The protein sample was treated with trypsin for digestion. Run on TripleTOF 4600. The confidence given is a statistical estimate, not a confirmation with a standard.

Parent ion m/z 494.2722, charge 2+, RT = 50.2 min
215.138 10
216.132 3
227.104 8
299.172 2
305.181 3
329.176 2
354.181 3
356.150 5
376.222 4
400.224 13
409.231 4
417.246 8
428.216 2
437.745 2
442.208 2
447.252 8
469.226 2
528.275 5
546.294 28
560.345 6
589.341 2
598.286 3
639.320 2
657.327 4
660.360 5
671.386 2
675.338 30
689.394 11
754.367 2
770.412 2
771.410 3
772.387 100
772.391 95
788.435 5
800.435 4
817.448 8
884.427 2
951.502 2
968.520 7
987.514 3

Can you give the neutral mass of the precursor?
Result 986.530 Da; calc: (m/z − 1.00728) × 2.

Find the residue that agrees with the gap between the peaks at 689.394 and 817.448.
The interval measures 128.054 and matches glutamine (Q), residue mass 128.059.

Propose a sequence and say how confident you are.
1. GIQEIAASAK (confidence 90%)

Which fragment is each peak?
400.224 -> y(8)-18^2+; 689.394 -> y(7); 817.448 -> y(8); 447.252 -> y(5); 560.345 -> y(6); 800.435 -> y(8)-17; 376.222 -> y(4); 409.231 -> y(8)^2+; 305.181 -> y(3); 770.412 -> b(8); 299.172 -> b(3); 428.216 -> b(4); 671.386 -> y(7)-18